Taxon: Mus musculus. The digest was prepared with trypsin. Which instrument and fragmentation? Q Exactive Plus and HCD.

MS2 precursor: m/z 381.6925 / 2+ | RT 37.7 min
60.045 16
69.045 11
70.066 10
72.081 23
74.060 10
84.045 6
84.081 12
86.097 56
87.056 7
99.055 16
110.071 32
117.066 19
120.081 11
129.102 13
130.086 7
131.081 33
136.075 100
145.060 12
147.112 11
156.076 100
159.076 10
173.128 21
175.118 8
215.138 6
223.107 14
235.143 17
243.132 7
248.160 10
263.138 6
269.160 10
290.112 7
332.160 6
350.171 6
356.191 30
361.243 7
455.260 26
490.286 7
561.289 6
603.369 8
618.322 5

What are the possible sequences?
GSYVSIH
Confidence: 98%
Not ruled out: nothing close

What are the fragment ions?
- 60.045: imm. S
- 72.081: imm. V
- 86.097: imm. L/I
- 110.071: imm. H
- 117.066: a(2)
- 136.075: imm. Y
- 145.060: b(2)
- 156.076: y(1)
- 235.143: int(YV-28)
- 263.138: int(YV)
- 269.160: y(2)
- 290.112: b(3)-18
- 332.160: int(SYV-18)
- 350.171: int(SYV)
- 356.191: y(3)
- 455.260: y(4)
- 618.322: y(5)

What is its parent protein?
ATP-dependent RNA helicase DDX39A (Ddx39a, Q8VDW0), residues 36 to 42; number of other genes with the same peptide: 1.

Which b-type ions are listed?
b2.